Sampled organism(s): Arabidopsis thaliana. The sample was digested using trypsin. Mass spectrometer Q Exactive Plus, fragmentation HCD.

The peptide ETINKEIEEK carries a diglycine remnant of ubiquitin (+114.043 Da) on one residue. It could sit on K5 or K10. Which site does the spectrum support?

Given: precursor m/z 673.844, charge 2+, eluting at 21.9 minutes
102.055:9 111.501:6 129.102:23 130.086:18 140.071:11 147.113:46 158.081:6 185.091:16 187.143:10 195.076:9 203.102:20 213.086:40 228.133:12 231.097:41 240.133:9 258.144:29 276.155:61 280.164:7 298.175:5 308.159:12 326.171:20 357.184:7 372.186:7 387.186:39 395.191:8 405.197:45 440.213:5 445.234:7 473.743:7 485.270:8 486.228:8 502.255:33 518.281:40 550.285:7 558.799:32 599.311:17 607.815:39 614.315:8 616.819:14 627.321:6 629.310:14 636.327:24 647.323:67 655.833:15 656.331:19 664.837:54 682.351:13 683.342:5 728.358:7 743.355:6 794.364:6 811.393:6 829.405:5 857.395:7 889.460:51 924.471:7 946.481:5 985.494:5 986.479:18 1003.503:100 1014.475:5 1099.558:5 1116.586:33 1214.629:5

With the modification on K5 there is a fit to y1+ at 147.113, y2+ at 276.155 and y5+ at 647.323; with it on K10 there is not. ETINK[GG]EIEEK, with K5 as the site.

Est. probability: 0.99
Fragment ions:
147.113 y1+
276.155 y2+
405.197 y3+
518.281 y4+
647.323 y5+
889.460 y6+
445.234 y6++
1003.503 y7+
502.255 y7++
1116.586 y8+
558.799 y8++
231.097 b2+
829.405 b6+
129.102 y1-H2O+
130.086 y1-NH3+
258.144 y2-H2O+
387.186 y3-H2O+
629.310 y5-H2O+
985.494 y7-H2O+
986.479 y7-NH3+
1099.558 y8-NH3+
550.285 y8-NH3++
213.086 b2-H2O+
326.171 b3-H2O+
440.213 b4-H2O+
682.351 b5-H2O+
811.393 b6-H2O+
924.471 b7-H2O+
102.055 a1+
203.102 a2+
664.837 precursor-H2O++
228.133 int(IN)
372.186 int(K[GG]E)
485.270 int(K[GG]EI)
486.228 int(NK[GG]E)
599.311 int(INK[GG]E)
614.315 int(K[GG]EIE)